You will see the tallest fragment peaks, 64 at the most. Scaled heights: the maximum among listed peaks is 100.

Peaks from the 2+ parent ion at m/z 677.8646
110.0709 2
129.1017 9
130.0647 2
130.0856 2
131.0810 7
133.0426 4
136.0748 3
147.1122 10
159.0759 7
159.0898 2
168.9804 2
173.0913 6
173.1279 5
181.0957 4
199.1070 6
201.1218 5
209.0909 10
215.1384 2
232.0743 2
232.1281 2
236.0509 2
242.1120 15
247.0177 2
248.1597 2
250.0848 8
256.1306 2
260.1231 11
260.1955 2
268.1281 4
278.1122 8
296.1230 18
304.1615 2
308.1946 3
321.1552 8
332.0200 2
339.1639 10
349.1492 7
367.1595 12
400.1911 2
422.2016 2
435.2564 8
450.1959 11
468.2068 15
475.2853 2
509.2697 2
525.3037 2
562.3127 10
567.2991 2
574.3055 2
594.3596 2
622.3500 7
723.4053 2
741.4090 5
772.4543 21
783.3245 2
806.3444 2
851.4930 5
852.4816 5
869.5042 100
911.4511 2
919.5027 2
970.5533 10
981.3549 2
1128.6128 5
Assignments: 147.11 = y1 +K; 248.16 = y2 +T; 475.29 = y4 +NL; 562.31 = y5 +S; 772.45 = y7 +PI; 869.50 = y8 +P; 435.26 = y8²⁺; 970.55 = y9 +T; 1128.61 = y11 +SA; 129.10 = y1-H2O; 130.09 = y1-NH3; 851.49 = y8-H2O; 852.48 = y8-NH3; 209.09 = b2-H2O; 296.12 = b3-H2O; 367.16 = b4-H2O; 468.21 = b5-H2O; 199.11 = a2; 131.08 = int SA-CO; 159.08 = int SA; 173.09 = int AT; 173.13 = int IS-CO; 201.12 = int IS; 215.14 = int LT; 242.11 = int SAT-H2O; 256.13 = int PSA; 260.12 = int SAT; 308.19 = int PPI; 509.27 = int PPISN; 525.30 = int PISNL; 622.35 = int PPISNL
Interpretation: EPSATPPISNLTK 0.99
Theoretical neutral mass: 1353.7140 Da
Intensity explained: 74%
Measured neutral mass: 1353.715 Da

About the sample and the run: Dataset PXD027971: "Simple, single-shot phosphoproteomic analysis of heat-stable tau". The study covers Macaca mulatta and Rattus norvegicus. Sample details: material: dorsolateral prefrontal cortex; time: 28.6 years of age; age group: aged; extract: heat-stable fraction, total lysate (unenriched). The digesting enzyme was trypsin. The instrument in this experiment was Q Exactive.